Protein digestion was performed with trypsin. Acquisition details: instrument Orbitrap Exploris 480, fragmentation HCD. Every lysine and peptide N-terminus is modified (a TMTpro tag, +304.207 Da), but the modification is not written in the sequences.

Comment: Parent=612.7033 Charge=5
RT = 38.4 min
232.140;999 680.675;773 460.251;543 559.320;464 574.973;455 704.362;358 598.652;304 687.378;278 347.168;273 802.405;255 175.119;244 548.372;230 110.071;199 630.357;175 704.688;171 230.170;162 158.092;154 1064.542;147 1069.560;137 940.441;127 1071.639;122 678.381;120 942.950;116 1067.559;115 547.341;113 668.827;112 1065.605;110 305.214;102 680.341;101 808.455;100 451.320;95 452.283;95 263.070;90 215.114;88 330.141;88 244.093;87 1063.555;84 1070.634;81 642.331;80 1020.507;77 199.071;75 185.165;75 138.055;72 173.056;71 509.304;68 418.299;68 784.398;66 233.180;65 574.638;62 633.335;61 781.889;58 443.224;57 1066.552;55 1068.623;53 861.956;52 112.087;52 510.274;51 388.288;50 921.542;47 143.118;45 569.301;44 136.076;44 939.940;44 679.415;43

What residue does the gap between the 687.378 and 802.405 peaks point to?
A difference of 115.027 is observed; it matches aspartate (D), residue mass 115.027.

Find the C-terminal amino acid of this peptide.
Arginine, symbol R.

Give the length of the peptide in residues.
It contains 22 residues.

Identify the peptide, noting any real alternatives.
1. FHDKRDAEDAMDAM[Oxidation]DGAVLDGR [fairly high]
2. FHDKRDAEDAM[Oxidation]DAMDGAVLDGR [very low]

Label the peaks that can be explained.
y2 at 232.140, b12^3 at 680.675, y4 at 460.251, y5 at 559.320, b9^3 at 574.973, b3 at 704.362, b10^3 at 598.652, y7 at 687.378, y3 at 347.168, y8 at 802.405, y1 at 175.119, imm. H at 110.071, y6 at 630.357, y1-17 at 158.092, intact tag at 305.214, b1 at 452.283, M[Oxidation]D internal at 263.070, y2-17 at 215.114, y3-17 at 330.141, DGA internal at 244.093, b11^3 at 642.331, b12^2 at 1020.507, DG internal at 173.056, y8-18 at 784.398, y4-17 at 443.224, b9^2 at 861.956, imm. R-17 at 112.087

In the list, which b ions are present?
b1, b3, b9, b10, b11 and b12.